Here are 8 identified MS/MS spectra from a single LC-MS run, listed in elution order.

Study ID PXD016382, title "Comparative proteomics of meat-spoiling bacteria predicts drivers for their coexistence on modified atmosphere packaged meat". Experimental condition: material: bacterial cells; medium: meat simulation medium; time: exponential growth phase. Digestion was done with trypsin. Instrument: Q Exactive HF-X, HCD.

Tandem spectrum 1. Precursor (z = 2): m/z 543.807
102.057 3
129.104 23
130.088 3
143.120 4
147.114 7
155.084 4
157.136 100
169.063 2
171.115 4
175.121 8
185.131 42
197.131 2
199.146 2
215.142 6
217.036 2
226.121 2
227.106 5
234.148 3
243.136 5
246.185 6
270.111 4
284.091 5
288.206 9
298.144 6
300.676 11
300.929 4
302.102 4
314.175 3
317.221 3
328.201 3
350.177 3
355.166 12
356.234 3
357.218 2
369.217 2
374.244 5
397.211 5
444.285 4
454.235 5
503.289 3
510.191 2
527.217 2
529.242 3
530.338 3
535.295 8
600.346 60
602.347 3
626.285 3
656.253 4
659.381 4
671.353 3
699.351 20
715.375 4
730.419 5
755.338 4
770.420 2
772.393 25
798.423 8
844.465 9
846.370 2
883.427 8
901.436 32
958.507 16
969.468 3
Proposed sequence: KNNAELELR
Conf.: 0.90
Elemental formula: C45H79N15O16 | Precursor neutral mass: 1085.599 Da | Residues whose order the peaks leave open: L6-E7
Ions assigned: y(8) 958.507, y(7) 844.465, y(2) 288.206, parent-17^2 535.295, y(1) 175.121, y(6) 730.419, y(5) 659.381, imm(E) 102.057, y(4) 530.338, b(2)-17 226.121
Probably co-isolated: ALEGDPEQVK, charge 2, m/z 543.28; its peaks: y(1) 147.114, b(2) 185.131, y(2) 246.185, b(3) 314.175, y(3) 374.244, y(4) 503.289, y(5) 600.346, y(6) 715.375, y(7) 772.393, y(8) 901.436

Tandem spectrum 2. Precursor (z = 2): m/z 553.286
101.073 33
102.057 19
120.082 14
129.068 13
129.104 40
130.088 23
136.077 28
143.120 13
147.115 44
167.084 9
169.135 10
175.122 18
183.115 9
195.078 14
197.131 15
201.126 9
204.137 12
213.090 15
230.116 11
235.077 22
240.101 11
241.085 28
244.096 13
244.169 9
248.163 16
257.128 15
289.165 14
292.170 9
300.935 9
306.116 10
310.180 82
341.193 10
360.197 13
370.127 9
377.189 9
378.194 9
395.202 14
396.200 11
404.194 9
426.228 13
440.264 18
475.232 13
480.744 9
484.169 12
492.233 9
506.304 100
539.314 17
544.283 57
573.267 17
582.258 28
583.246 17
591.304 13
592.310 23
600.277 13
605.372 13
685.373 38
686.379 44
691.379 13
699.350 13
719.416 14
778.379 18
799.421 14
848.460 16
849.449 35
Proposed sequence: QEENVPVYK
Conf.: 0.99
Elemental formula: C49H76N12O17 | Precursor neutral mass: 1104.557 Da | Residues whose order the peaks leave open: Q1-E2, P6-V7
Ions assigned: y(4) 506.304, y(2) 310.180, parent-18^2 544.283, y(1) 147.115, y(1)-18 129.104, a(1) 101.073, imm(Y) 136.077, b(2)-17 241.085, b(5)-18 582.258, y(1)-17 130.088, imm(E) 102.057, b(7)-18 778.379, b(5)-17 583.246, y(7) 848.460, int. VP 197.131, y(6) 719.416, int. EN 244.096, y(5) 605.372, int. PVY 360.197, b(4)-17 484.169, b(2)-18 240.101, a(2) 230.116, int. VP-28 169.135, y(8)-17^2 480.744, b(3)-17 370.127, y(2)-18 292.170
Probably co-isolated: AGQYFINHR, charge 2, m/z 553.29; its peaks: b(2) 129.068, y(1) 175.122, b(3) 257.128, y(3) 426.228, y(4) 539.314, y(5) 686.379, y(6) 849.449

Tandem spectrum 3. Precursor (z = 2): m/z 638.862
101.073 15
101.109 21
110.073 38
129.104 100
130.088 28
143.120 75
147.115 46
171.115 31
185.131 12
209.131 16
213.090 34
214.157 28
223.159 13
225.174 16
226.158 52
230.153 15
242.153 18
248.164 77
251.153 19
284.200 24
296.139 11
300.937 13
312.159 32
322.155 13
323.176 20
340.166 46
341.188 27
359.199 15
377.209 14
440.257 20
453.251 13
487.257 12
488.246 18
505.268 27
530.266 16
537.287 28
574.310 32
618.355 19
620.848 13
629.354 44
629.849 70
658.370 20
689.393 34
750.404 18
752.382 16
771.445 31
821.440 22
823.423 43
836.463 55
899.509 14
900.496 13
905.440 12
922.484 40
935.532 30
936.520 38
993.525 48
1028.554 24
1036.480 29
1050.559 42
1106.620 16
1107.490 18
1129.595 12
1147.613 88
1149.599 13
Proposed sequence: KPDVFAIQETK picked at isotope +1
Conf.: 0.90
Elemental formula: C58H94N14O18 | Precursor neutral mass: 1275.709 Da (M+1 peak) | Residues whose order the peaks leave open: none
Ions assigned: y(1)-18 129.104, y(10) 1147.613, y(2) 248.164, parent-17^2 629.849, y(7) 836.463, b(2) 226.158, y(1) 147.115, parent-18^2 629.354, y(9) 1050.559, y(6) 689.393, int. PD 213.090, y(10)^2 574.310, int. PDV 312.159, b(7) 771.445, y(8) 935.532, y(1)-17 130.088, int. IQ-28 214.157, y(4) 505.268, b(3) 341.188, b(9) 1028.554, a(1) 101.109, b(4) 440.257, b(6) 658.370, b(3)-18 323.176, y(5) 618.355, int. IQ 242.153, y(4)-17 488.246, b(2)-17 209.131, int. PDVFA 530.266, imm(Q) 101.073, y(3)-18 359.199, y(2)-18 230.153, b(8) 899.509, y(3) 377.209, int. AI 185.131, y(4)-18 487.257, b(10) 1129.595
Probably co-isolated: TTHLAAFMQQK, charge 2, m/z 638.34; its peaks: b(3) 340.166, b(4) 453.251, y(6) 752.382, y(7) 823.423

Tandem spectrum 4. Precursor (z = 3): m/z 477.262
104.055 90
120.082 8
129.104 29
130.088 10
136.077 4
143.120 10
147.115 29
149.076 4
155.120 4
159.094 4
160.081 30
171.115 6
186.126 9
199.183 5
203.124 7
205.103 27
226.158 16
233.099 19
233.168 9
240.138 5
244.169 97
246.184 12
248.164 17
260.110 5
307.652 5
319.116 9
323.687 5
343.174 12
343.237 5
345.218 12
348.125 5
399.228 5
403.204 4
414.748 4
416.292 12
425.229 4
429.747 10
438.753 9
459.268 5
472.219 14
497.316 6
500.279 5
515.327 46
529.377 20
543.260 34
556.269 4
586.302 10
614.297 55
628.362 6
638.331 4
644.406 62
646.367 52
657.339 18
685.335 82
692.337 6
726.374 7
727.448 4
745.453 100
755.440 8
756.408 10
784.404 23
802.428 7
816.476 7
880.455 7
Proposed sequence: RADEAAAVMGLTPK
Conf.: 0.99
Elemental formula: C60H104N18O20S | Precursor neutral mass: 1428.764 Da | Residues whose order the peaks leave open: A2-D3, G10-L11
Ions assigned: y(2) 244.169, imm(M) 104.055, b(7) 685.335, b(6) 614.297, y(6) 646.367, y(5) 515.327, b(5) 543.260, y(1) 147.115, y(1)-18 129.104, b(8) 784.404, a(7) 657.339, y(2)-18 226.158, b(4) 472.219, y(3) 345.218, b(3) 343.174, int. AV-28 143.120, a(6) 586.302, y(1)-17 130.088, a(8) 756.408, y(8) 816.476, int. AV 171.115, y(5)-18 497.316, y(6)-18 628.362, b(6)^2 307.652, y(6)^2 323.687, y(13)^3 425.229, int. MGLT 403.204

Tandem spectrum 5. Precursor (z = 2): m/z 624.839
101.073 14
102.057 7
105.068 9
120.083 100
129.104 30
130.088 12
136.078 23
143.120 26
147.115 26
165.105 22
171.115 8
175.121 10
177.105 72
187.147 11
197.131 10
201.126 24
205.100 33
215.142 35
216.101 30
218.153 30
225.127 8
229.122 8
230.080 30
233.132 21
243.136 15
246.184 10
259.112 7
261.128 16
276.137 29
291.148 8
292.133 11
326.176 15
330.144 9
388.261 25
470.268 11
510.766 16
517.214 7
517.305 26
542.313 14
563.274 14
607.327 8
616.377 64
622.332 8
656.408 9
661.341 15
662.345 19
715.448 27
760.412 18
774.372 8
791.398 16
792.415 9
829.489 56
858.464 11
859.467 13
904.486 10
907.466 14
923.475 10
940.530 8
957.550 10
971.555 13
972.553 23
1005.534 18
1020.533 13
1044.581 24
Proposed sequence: GFSQNVVEGLAK
Conf.: 0.99
Elemental formula: C55H89N15O18 | Precursor neutral mass: 1247.663 Da | Residues whose order the peaks leave open: G1-F2, G9-L10
Ions assigned: imm(F) 120.083, a(2) 177.105, y(6) 616.377, y(8) 829.489, b(2) 205.100, int. SQ 216.101, y(2) 218.153, y(1)-18 129.104, y(7) 715.448, y(5) 517.305, y(1) 147.115, int. GL-28 143.120, y(4) 388.261, y(2)-17 201.126, y(10) 1044.581, imm(Q) 101.073, y(1)-17 130.088, y(9)-18^2 470.268, b(3) 292.133, y(9) 957.550, int. SQN 330.144, int. GL 171.115, y(9)-17 940.530, int. VE 229.122, imm(E) 102.057, b(5)-17 517.214

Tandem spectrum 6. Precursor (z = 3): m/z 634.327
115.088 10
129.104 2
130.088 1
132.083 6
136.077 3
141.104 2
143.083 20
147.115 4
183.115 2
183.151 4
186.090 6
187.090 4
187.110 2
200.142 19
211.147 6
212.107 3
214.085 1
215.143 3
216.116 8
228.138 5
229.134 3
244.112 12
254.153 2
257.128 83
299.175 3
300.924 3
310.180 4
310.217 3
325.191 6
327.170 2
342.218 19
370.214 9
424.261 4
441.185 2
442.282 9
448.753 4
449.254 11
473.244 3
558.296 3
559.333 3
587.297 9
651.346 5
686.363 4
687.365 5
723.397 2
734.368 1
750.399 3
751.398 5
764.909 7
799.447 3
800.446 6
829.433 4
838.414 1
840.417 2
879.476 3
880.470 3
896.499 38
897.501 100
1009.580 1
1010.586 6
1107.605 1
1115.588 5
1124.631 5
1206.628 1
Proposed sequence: GWEGGISVSDDDKIPGLR
Conf.: 0.90
Elemental formula: C82H129N23O29 | Precursor neutral mass: 1899.959 Da | Residues whose order the peaks leave open: G1-W2, G4-I6, S7-V8, S9-I14, P15-R18
Ions assigned: y(8)-17 896.499, b(2) 244.112, y(4) 442.282, a(2) 216.116, y(15)^2 764.909, y(12)^2 651.346, y(10) 1115.588, y(8)-17^2 448.753, y(16)^2 829.433, y(10)^2 558.296
Probably co-isolated: AANLPLVNYYK, charge 2, m/z 633.36; its peaks: b(2) 143.083, y(1) 147.115, b(3) 257.128, y(2) 310.180, b(4) 370.214, y(3) 473.244, y(5) 686.363, y(6) 799.447, y(8) 1009.580

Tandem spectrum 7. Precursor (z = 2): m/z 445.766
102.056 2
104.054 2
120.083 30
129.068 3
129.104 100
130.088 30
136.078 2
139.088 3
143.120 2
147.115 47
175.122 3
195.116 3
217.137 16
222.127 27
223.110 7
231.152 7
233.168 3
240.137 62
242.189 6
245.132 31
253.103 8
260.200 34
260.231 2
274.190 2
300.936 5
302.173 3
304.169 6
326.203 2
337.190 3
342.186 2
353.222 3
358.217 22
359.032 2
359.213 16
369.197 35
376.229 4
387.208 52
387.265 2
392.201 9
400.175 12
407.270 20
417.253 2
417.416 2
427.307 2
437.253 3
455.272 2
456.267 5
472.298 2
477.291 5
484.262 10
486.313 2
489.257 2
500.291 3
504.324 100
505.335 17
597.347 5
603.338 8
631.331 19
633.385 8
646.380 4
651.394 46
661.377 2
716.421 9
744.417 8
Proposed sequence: [-17.0265]-QKFPFLK
Conf.: 0.99
Elemental formula: C46H67N9O9 | Precursor neutral mass: 889.517 Da | Residues whose order the peaks leave open: Q1-K2
Ions assigned: y(1)-18 129.104, y(4) 504.324, b(2) 240.137, b(3) 387.208, y(1) 147.115, y(5) 651.394, b(3)-18 369.197, y(2) 260.200, int. FP 245.132, imm(F) 120.083, y(1)-17 130.088, b(2)-18 222.127, int. PFL 358.217, y(3) 407.270, b(5) 631.331, a(3) 359.213, int. FP-28 217.137, b(4) 484.262, int. FPF 392.201, a(6) 716.421, a(5) 603.338, b(6) 744.417, b(2)-17 223.110, y(2)-18 242.189, a(4) 456.267, parent-17^2 437.253, y(4)-18 486.313, y(5)^2 326.203

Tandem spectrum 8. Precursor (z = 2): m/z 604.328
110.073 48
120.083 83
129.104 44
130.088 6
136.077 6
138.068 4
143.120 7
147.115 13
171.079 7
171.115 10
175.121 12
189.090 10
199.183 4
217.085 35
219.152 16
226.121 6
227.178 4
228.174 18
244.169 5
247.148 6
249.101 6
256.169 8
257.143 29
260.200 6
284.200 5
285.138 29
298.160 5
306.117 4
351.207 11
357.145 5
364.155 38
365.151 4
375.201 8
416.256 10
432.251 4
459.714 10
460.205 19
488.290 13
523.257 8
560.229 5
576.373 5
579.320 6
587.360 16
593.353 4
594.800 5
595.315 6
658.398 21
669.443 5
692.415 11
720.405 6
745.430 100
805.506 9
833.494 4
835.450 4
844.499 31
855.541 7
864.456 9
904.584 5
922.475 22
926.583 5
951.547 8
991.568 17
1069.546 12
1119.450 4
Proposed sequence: TDFVSAVLAER
Conf.: 0.99
Elemental formula: C53H86N14O18 | Precursor neutral mass: 1206.641 Da | Residues whose order the peaks leave open: T1-D2, A9-E10
Ions assigned: y(7) 745.430, imm(F) 120.083, b(3) 364.155, b(2) 217.085, y(8) 844.499, y(6) 658.398, y(9) 991.568, y(5) 587.360, int. FV-28 219.152, y(4) 488.290, y(1) 175.121, a(2) 189.090, int. AV 171.115, y(3) 375.201, int. AV-28 143.120, parent-18^2 595.315, int. FV 247.148, int. AVL 284.200